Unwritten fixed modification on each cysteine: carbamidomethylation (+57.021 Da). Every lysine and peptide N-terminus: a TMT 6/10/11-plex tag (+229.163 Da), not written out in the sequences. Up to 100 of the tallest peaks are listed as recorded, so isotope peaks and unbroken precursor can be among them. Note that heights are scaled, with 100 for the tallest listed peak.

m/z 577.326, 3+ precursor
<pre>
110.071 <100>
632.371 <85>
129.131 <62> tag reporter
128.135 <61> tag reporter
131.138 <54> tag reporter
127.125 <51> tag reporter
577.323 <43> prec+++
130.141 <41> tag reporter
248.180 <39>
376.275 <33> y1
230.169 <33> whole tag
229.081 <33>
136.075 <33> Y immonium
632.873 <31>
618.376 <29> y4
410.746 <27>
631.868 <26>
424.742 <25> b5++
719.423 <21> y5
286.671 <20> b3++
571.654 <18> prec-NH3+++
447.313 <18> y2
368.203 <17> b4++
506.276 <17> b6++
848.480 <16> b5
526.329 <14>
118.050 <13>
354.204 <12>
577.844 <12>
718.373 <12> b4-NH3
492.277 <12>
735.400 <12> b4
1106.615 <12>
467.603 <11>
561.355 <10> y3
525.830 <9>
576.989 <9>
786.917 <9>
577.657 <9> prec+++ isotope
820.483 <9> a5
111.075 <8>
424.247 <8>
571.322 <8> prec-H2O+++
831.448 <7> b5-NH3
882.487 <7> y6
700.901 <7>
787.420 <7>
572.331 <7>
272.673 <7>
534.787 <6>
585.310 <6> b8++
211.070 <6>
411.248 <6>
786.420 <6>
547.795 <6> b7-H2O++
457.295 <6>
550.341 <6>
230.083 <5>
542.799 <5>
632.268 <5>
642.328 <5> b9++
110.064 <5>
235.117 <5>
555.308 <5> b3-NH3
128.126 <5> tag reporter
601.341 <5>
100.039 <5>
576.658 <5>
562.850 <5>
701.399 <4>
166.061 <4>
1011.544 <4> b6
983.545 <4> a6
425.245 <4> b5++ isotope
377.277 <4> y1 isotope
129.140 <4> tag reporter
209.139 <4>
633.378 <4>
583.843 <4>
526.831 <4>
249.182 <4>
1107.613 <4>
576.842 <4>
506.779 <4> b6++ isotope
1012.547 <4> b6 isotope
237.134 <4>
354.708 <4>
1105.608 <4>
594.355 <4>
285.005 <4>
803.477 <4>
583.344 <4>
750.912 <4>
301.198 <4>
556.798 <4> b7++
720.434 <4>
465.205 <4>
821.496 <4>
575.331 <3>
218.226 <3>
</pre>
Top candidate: RGEYIYTGNAK
Reliability: 99%
Modified residues: only the fixed ones
Formula: C72[13C]8H126N18[15N]2O22
Monoisotopic mass: 1728.9565 Da
Intensity explained: 52%
Bond coverage: 8 of 10
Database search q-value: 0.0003
Species: Gallus gallus
Residues whose order the peaks leave open: R1-E3

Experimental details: Organism(s): Gallus gallus. Sample details: strain: specific-pathogen-free chicken; material: bursa of Fabricius; fraction: 8. For digestion, trypsin was used. Run on Q Exactive Plus, fragmented with HCD.